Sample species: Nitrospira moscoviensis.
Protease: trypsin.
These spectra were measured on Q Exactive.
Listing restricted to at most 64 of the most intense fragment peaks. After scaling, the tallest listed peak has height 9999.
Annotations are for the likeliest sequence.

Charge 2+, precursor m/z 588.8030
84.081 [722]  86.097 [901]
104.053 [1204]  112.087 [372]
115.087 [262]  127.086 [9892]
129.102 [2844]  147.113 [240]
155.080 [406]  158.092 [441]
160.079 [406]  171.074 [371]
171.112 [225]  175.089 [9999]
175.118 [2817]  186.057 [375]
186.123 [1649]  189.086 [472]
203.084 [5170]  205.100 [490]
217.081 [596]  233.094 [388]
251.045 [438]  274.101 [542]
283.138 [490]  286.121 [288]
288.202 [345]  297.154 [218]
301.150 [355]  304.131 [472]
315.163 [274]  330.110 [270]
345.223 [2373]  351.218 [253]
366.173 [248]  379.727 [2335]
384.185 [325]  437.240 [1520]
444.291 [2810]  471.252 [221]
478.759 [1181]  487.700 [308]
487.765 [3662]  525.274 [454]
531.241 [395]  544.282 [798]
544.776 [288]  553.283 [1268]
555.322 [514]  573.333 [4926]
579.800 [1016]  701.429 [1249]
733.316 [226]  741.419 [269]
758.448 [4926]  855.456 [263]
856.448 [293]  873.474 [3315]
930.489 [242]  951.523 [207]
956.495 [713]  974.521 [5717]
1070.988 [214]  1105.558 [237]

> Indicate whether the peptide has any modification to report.
The answer is yes: deamidation on N4.

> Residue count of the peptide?
Residue count: 11.

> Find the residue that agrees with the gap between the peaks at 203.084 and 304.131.
Taking the difference yields 101.047, in agreement with threonine (T), residue mass 101.048.

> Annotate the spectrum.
{"175.118": "y1", "288.202": "y2", "345.223": "y3", "444.291": "y4", "573.333": "y5", "701.429": "y6", "351.218": "y6(2+)", "758.448": "y7", "379.727": "y7(2+)", "873.474": "y8", "437.240": "y8(2+)", "974.521": "y9", "487.765": "y9(2+)", "1105.558": "y10", "553.283": "y10(2+)", "203.084": "b2", "304.131": "b3", "733.316": "b7", "158.092": "y1-NH3", "555.322": "y5-H2O", "741.419": "y7-NH3", "855.456": "y8-H2O", "856.448": "y8-NH3", "478.759": "y9-H2O(2+)", "544.282": "y10-H2O(2+)", "544.776": "y10-NH3(2+)", "286.121": "b3-H2O", "175.089": "a2", "579.800": "precursor-H2O(2+)", "171.112": "int GL", "186.123": "int GK", "189.086": "int TN[+0.9840]-CO", "205.100": "int MT-CO", "217.081": "int TN[+0.9840]", "233.094": "int MT", "274.101": "int TN[+0.9840]G", "297.154": "int GKE-H2O", "301.150": "int N[+0.9840]GK", "315.163": "int GKE", "84.081": "imm. K-NH3", "86.097": "imm. L/I", "104.053": "imm. M", "112.087": "imm. R-NH3"}

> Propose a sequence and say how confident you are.
AMTN[+0.9840]GKEVGLR
Estimated confidence: high

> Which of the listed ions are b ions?
b2, b3 and b7.

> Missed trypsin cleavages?
Missed sites: 1, after K6.